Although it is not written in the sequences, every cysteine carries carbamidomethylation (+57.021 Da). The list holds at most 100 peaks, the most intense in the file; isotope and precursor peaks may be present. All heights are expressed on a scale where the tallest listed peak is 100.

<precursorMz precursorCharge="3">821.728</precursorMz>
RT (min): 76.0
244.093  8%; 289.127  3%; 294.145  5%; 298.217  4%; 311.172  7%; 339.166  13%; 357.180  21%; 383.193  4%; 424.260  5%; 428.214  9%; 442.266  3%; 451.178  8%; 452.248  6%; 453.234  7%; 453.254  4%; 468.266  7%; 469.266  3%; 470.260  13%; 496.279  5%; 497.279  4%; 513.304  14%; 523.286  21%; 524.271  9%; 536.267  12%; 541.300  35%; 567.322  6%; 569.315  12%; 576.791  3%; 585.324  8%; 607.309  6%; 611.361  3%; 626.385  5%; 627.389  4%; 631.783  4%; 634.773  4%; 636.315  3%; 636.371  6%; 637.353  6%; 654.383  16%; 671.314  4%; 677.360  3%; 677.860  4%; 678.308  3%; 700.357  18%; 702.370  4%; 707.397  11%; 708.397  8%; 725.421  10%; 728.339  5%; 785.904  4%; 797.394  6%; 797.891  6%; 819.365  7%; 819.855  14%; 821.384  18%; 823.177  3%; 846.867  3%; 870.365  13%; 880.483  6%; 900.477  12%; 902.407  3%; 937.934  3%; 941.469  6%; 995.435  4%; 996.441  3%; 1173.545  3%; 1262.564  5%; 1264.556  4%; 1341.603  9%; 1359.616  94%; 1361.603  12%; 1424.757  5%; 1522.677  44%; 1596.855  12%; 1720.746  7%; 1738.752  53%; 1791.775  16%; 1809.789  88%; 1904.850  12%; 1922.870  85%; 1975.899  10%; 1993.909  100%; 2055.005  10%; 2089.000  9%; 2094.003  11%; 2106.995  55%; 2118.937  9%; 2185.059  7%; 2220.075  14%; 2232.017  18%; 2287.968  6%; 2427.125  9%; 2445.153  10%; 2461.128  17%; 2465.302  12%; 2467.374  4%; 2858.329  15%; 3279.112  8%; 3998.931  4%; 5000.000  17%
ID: ENLLALATDYPDSCTVMTHVGR [0.99]
PTMs: only the fixed ones
Chemical formula: C104H167N29O36S2
Theoretical neutral mass: 2462.1570 Da
Explained intensity: 69%
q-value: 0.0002
Order not shown by the fragments: E1-N2, D12-C14, T15-V16, H19-V20, G21-R22
Assignments:
244.093  b(2)
339.166  b(3)-H2O
357.180  b(3)
442.266  a(4)
452.248  b(4)-H2O
453.234  b(4)-NH3
453.254  b(4)-H2O isotope
468.266  y(4)
469.266  y(4) isotope
470.260  b(4)
513.304  a(5)
523.286  b(5)-H2O
524.271  b(5)-NH3
541.300  b(5)
569.315  y(5)
626.385  a(6)
627.389  a(6) isotope
631.783  y(11)^2+
636.371  b(6)-H2O
637.353  b(6)-NH3
654.383  b(6)
671.314  y(12)-H2O^2+
700.357  y(6)
725.421  b(7)
819.365  y(14)^2+
900.477  y(8)
1262.564  y(11)
1341.603  y(12)-H2O
1359.616  y(12)
1522.677  y(13)
1720.746  y(15)-H2O
1738.752  y(15)
1791.775  y(16)-H2O
1809.789  y(16)
1904.850  y(17)-H2O
1922.870  y(17)
1975.899  y(18)-H2O
1993.909  y(18)
2089.000  y(19)-H2O
2106.995  y(19)
2220.075  y(20)
2232.017  b(20)

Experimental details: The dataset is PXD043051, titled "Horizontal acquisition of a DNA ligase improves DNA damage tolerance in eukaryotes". This one is from Adineta vaga. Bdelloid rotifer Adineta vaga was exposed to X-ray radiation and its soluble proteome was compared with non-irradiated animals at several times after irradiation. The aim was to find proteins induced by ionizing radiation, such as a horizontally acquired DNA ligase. Sample conditions: material: whole animal soluble protein extract. Digestion enzyme: trypsin. The experiment used timsTOF Pro as its mass spectrometer.